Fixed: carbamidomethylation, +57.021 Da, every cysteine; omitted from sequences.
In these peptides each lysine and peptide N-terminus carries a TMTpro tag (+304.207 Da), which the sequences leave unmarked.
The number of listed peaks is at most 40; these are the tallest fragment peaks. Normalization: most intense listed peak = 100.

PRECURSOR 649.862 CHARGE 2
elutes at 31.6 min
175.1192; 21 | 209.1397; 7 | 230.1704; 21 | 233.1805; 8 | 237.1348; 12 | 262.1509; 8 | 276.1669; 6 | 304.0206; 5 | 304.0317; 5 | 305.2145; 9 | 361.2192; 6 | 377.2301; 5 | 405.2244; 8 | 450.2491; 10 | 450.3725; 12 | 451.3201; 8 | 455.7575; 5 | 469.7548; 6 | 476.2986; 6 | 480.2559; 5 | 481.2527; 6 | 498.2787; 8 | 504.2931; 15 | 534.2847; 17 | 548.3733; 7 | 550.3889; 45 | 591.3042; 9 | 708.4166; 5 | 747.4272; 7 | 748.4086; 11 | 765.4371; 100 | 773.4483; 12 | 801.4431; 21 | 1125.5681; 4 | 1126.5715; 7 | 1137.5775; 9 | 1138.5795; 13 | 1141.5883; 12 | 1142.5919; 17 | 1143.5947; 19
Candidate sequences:
1. GGDGPLHVSR, probability 99%
Chemical formula: C49[13C]7H92N16[15N]2O17 | Bond coverage: 6 of 9 | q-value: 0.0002 | Neutral mass: 1297.709 Da | Residues whose order the peaks leave open: G1-D3, P5-L6
Marked peaks:
y7 765.4371
b6 801.4431
y1 175.1192
b3 534.2847
a6 773.4483
internal HV 237.1348
y7-NH3 748.4086
b4 591.3042
tag ion 305.2145
y4 498.2787
internal GPLH 405.2244
y2 262.1509
internal HV-CO 209.1397
y7-H2O 747.4272
y4-NH3 481.2527
b7(2+) 469.7548
y3 361.2192
y6 708.4166

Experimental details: Biological source: Rattus norvegicus. Sample details: strain: Wistar (RjHan:WI), male; material: liver; fraction: 1. Proteins were subjected to digestion with trypsin. Fragmentation by HCD; spectra measured on Q Exactive HF.